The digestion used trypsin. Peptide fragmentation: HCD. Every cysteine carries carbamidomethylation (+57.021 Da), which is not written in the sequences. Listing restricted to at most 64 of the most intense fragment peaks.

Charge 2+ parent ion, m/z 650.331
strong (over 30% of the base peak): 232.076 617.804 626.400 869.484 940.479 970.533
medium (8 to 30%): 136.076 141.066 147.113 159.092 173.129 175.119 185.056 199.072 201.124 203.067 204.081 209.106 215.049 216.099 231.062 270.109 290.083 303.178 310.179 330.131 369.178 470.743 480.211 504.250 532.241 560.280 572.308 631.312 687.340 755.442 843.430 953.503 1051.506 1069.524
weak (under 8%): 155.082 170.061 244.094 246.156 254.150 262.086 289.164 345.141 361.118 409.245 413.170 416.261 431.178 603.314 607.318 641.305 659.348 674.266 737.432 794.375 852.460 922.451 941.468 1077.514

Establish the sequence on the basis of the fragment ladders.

Taking the precursor at m/z 650.331 with its charge of 2+, we get a neutral mass of 1298.647 Da.

y ladder from the C-terminus, baseline water + proton = 19.018:
y1 175.119: +156.101 = R
y2 303.178: +128.059 = Q
y3 416.261: +113.083 = L/I
y5 626.400: +210.139 = maybe L/I + P; order not shown
y6 755.442: +129.042 = E
y7 869.484: +114.042 = N
y8 970.533: +101.049 = T
Step from the last y ion to MH+: 329.12 = a gap that this step does not resolve

In the b series, reading runs from the N-terminus and begins at a proton (1.007):
b2 231.062: +230.055 = maybe D + D
b3 330.131: +99.069 = V
b4 431.178: +101.047 = T
b6 674.266: +243.088 = maybe D + Q, or E + N, or G + W; order not shown

What the steps support is [gap 230.055]VTNE[gap 210.139]LQR; they leave the rest open. Leu and Ile weigh the same, so both are written L.

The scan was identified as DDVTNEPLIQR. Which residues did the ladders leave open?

DD weighs 230.054, for the gap of 230.055.
PL weighs 210.137, for the gap of 210.139.
The whole peptide comes to 1298.647 Da, against 1298.647 measured.

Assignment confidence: 0.99
Annotated peaks:
- 175.12: y1
- 203.07: a2
- 231.06: b2
- 303.18: y2
- 330.13: b3
- 345.14: internal TNE
- 413.17: b4-H2O
- 416.26: y3
- 431.18: b4
- 626.40: y5
- 674.27: b6
- 737.43: y6-H2O
- 755.44: y6
- 852.46: y7-NH3
- 869.48: y7
- 953.50: y8-NH3
- 970.53: y8